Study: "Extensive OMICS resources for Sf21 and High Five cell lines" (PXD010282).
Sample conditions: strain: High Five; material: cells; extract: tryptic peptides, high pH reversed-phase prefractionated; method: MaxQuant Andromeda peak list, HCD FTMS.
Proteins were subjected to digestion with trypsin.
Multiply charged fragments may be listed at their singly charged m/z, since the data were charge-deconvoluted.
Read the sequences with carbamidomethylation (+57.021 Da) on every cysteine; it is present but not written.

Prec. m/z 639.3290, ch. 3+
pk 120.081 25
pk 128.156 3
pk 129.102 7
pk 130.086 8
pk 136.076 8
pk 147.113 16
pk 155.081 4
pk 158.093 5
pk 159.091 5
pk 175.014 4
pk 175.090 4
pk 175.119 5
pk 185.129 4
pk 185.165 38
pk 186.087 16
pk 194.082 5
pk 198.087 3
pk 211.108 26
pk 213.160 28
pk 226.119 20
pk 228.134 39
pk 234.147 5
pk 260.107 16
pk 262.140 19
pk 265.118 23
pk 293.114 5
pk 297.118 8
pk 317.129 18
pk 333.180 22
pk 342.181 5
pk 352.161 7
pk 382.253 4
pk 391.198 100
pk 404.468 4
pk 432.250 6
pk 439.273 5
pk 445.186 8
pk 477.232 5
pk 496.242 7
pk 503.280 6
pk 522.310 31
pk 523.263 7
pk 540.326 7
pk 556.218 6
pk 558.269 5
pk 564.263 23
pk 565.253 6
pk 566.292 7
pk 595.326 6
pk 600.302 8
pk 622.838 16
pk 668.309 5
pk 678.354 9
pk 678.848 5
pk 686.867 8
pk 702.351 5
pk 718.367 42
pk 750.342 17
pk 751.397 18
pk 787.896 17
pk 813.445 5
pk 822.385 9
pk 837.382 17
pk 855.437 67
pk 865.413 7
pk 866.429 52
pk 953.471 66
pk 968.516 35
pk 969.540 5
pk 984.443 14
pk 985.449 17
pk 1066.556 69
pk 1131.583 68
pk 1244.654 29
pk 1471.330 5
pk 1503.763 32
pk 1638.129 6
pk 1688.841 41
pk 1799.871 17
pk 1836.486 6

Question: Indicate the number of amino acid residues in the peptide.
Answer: 17 residues.

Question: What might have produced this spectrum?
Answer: VQNAMQLYIHSQAVADK 99%

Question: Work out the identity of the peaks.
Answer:
129.102	y1-H2O+
130.086	y1-NH3+
136.076	imm Y
147.113	y1+
211.108	b2-NH3+
228.134	b2+
262.140	y2+
317.129	int(NAM)
333.180	y3+
342.181	b3+
432.250	y4+
445.186	int(QNAM)
503.280	y5+
566.292	y10++
622.838	y11++
678.354	y12-NH3++
686.867	y12++
718.367	y7+
787.896	y14++
855.437	y8+
968.516	y9+
1131.583	y10+
1244.654	y11+
1503.763	y13+
1688.841	y15+
1799.871	y16-NH3+

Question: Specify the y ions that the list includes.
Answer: y1, y2, y3, y4, y5, y7, y8, y9, y10, y11, y12, y13, y14 and y15.

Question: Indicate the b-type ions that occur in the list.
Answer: b2 and b3.